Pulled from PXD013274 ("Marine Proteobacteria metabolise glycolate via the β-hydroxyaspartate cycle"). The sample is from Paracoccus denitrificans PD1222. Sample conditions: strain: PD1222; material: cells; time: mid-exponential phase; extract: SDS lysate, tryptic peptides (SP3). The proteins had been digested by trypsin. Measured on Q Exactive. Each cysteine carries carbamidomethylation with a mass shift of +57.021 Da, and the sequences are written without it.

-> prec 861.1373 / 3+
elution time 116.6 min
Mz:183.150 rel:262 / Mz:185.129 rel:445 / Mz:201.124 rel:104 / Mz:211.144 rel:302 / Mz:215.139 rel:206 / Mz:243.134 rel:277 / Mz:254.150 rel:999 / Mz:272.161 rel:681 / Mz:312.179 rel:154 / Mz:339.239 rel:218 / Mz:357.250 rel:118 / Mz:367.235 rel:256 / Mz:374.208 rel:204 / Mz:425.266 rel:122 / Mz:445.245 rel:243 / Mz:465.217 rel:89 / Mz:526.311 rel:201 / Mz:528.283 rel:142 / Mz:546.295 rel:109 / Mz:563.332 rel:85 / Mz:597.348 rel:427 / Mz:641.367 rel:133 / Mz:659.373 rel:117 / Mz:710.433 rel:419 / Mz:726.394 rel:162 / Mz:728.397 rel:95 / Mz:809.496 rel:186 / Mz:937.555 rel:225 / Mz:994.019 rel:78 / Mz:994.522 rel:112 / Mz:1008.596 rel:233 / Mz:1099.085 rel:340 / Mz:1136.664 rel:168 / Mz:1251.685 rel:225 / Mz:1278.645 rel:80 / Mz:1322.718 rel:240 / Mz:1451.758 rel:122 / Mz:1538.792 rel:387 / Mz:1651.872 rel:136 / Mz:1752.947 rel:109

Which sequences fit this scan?
ALSIPLYATLSEADQAQVIATLHR [99%]

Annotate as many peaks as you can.
312.18 = y2+ | 425.27 = y3+ | 526.31 = y4+ | 597.35 = y5+ | 710.43 = y6+ | 809.50 = y7+ | 937.56 = y8+ | 1008.60 = y9+ | 1136.66 = y10+ | 1251.69 = y11+ | 1322.72 = y12+ | 1451.76 = y13+ | 726.39 = y13++ | 1538.79 = y14+ | 1651.87 = y15+ | 1752.95 = y16+ | 994.02 = y18++ | 1099.09 = y20++ | 185.13 = b2+ | 272.16 = b3+ | 254.15 = b3-H2O+ | 367.24 = b4-H2O+ | 183.15 = int(IP-CO) | 201.12 = int(LS) | 211.14 = int(IP) | 215.14 = int(TL) | 374.21 = int(PLY) | 445.25 = int(PLYA) | 546.30 = int(PLYAT) | 659.37 = int(PLYATL) | 994.52 = y18++ isotope

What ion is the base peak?
That's b3-H2O+ at m/z 254.150, in other words the first 3 residues (ALS), charge 1+ after loss of water.

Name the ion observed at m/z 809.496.
The ion y7+ gives the peak at m/z 809.496; it corresponds to the last 7 residues (VIATLHR), charge 1+.

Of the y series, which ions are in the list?
y2, y3, y4, y5, y6, y7, y8, y9, y10, y11, y12, y13, y14, y15, y16, y18 and y20.